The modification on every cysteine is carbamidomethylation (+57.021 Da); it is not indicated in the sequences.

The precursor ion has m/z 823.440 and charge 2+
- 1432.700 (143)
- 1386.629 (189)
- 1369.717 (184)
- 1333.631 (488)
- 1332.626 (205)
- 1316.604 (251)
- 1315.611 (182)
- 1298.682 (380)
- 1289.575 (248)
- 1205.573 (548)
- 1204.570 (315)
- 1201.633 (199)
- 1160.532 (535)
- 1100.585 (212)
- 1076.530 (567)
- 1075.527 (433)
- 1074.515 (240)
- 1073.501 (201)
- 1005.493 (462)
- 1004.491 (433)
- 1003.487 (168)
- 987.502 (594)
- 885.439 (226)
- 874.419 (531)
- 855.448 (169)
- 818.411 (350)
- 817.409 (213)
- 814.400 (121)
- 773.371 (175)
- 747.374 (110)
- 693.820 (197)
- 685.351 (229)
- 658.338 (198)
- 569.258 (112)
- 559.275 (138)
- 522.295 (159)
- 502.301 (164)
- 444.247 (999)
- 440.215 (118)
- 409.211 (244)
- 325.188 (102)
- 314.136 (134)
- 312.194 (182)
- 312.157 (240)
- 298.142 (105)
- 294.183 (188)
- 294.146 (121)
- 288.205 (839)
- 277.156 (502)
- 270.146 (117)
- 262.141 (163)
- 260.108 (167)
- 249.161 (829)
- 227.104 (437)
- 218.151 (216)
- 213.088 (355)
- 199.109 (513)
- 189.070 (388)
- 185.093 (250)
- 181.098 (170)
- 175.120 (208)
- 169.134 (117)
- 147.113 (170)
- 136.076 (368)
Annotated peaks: {"147.113": "y1", "218.151": "y2", "444.247": "y4", "559.275": "y5", "658.338": "y6", "773.371": "y7", "874.419": "y8", "987.502": "y9", "1100.585": "y10", "1201.633": "y11", "1298.682": "y12", "1369.717": "y13", "277.156": "b2", "249.161": "a2", "270.146": "int(APT)", "294.183": "int(PTI-H2O)", "298.142": "int(PEA)", "312.157": "int(VDP)", "312.194": "int(PTI)", "136.076": "immonium Y"}
Leading candidate: YIAPTILTDVDPEAK
Probability: 99%
Alternatives: none in contention
Modified residues: none
Molecular formula: C75H120N16O25
Share of listed intensity explained: 35%
Cleavages seen: 12 of 14
Protein match: Aldehyde dehydrogenase (ALDH3A2, A0A6J2FPP9)
Location: 312-326
Species: Zalophus californianus
Precursor neutral mass: 1644.865 Da
Likely interfering peptide: MGAPESGMAEYLFDK/2 at m/z 823.37, with b2 189.070, b3 260.108, y2 262.141, y3 409.211, y4 522.295, y6 814.400, y7 885.439, y9 1073.501, y10 1160.532, y11 1289.575, y12 1386.629

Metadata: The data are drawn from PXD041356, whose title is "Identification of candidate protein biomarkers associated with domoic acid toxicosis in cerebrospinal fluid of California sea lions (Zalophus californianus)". The sample was obtained from Zalophus californianus. The sample: material: cerebrospinal fluid; setting: stranded animals in rehabilitation, collected post-mortem. Proteolysis: trypsin. The mass spectrometer used for acquisition was Orbitrap Fusion Lumos.